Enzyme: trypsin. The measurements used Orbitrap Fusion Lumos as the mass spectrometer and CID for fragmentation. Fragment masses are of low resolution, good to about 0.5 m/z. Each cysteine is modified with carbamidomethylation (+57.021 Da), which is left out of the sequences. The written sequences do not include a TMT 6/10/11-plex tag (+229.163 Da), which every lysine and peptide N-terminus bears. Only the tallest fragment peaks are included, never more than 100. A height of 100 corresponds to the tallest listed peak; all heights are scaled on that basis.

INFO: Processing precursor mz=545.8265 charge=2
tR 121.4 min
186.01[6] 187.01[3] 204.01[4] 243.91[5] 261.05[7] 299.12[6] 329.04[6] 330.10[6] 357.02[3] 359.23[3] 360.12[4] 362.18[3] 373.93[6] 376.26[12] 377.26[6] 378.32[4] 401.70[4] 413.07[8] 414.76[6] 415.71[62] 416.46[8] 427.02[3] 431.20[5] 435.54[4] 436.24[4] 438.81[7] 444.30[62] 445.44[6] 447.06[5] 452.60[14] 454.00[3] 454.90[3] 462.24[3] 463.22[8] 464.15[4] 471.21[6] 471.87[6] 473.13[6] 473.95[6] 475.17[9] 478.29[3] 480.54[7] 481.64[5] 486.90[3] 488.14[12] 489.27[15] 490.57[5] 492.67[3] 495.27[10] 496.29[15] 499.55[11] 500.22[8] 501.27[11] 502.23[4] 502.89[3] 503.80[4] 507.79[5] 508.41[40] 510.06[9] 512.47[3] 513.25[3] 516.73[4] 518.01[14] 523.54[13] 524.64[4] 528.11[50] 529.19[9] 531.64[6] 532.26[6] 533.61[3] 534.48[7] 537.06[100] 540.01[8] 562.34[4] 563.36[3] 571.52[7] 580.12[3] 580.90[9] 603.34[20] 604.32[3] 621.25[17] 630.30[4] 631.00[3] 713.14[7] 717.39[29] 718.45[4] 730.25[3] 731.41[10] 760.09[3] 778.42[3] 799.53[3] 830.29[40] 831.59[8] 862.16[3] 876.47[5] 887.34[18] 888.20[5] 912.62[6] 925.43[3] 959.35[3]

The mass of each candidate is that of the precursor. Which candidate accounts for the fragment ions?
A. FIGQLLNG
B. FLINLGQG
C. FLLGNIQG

B
Matched b and y fragment ions: 3 for A, 10 for B and 7 for C.

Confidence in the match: 99%
Peak assignments:
204.01  y2
261.05  y3
488.14  y5
603.34  b3
717.39  b4
830.29  b5
887.34  b6
186.01  y2-H2O
462.24  a2
537.06  precursor-H2O(2+)
604.32  b3+i
718.45  b4+i
888.20  b6+i